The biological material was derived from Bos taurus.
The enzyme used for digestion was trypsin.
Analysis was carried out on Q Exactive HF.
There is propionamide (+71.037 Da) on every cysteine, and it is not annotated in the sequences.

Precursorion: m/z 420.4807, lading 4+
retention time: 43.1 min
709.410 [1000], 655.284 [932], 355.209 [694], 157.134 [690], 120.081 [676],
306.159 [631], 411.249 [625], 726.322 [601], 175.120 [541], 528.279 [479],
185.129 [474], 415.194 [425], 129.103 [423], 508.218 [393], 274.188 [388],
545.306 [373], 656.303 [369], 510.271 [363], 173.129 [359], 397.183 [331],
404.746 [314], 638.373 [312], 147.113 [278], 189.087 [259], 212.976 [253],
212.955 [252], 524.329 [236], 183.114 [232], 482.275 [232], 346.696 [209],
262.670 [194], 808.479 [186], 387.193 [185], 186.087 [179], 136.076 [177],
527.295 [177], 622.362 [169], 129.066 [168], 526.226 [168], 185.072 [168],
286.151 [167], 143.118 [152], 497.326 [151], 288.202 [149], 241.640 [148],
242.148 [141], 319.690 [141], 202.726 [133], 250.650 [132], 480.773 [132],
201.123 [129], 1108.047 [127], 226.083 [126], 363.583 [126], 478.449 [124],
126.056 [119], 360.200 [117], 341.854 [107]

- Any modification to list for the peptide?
  Modifications to report: none.

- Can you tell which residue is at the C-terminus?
  Arginine (R).

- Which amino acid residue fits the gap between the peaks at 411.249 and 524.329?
  The distance between the peaks is 113.080, which fits the residue mass of leucine or isoleucine (L/I), 113.084.

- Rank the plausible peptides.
  ERELQNTVANLHVR 99%

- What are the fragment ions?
  709.410: y6, 355.209: y6++, 411.249: y3, 175.120: y1, 528.279: b4, 415.194: b3, 274.188: y2, 510.271: b4-H2O, 397.183: b3-H2O, 404.746: y7++, 638.373: y5, 524.329: y4, 346.696: y6-NH3++, 262.670: y4++, 808.479: y7, 527.295: internal-RELQ, 286.151: b2, 319.690: y5++

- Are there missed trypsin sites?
  1, after R2.